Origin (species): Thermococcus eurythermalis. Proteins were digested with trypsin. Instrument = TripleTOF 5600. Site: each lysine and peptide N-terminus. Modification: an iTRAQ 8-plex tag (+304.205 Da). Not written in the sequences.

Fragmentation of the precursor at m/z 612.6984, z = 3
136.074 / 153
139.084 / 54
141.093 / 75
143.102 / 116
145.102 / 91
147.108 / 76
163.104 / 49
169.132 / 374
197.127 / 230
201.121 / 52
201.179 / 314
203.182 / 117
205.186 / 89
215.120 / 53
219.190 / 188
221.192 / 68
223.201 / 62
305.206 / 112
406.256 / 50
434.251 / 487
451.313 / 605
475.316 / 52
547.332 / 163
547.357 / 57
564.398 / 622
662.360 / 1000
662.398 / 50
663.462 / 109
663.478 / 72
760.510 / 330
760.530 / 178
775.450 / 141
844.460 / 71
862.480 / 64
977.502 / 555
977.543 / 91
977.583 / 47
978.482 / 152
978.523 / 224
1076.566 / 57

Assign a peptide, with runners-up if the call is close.
ELDISDVPVIK
How sure: 99%

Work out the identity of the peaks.
169.132 = int VP-CO; 197.127 = int VP; 201.121 = int IS; 406.256 = a1; 434.251 = b1; 451.313 = y1; 547.332 = b2; 564.398 = y2; 662.360 = b3; 663.478 = y3; 760.530 = y4; 775.450 = b4; 844.460 = b5-H2O; 862.480 = b5; 977.502 = b6; 1076.566 = b7

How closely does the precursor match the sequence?
The error is -7.2 ppm, given a calculated m/z of 612.7028.

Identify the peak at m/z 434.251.
m/z: 434.251 | Ion: b1 | Description: the first residue (E), charge 1+